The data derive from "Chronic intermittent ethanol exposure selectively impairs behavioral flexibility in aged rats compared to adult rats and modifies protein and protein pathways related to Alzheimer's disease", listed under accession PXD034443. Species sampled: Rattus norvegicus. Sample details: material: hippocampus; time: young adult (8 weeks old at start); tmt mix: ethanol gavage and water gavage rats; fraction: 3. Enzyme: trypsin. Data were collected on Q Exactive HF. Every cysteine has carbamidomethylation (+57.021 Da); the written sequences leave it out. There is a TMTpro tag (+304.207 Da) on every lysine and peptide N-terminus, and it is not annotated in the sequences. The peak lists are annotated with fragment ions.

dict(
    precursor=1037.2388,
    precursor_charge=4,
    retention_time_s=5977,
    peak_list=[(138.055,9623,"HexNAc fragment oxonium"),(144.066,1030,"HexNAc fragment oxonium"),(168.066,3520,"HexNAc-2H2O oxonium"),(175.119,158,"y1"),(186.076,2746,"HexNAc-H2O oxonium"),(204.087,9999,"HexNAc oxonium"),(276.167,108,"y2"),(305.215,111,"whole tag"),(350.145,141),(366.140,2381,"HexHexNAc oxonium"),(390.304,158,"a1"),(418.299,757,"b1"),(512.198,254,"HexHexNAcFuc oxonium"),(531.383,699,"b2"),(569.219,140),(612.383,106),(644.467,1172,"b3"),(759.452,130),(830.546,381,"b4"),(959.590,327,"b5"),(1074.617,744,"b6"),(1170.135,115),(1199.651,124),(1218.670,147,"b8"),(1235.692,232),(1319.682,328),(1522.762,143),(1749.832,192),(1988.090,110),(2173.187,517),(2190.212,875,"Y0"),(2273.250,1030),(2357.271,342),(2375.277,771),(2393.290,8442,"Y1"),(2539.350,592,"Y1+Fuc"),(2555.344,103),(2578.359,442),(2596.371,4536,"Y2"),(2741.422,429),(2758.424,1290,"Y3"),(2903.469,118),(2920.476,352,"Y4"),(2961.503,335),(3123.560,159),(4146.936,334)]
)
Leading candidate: ILIWEDGSLEINNITR carrying about 1956 Da of N-glycan of unsettled composition - 90%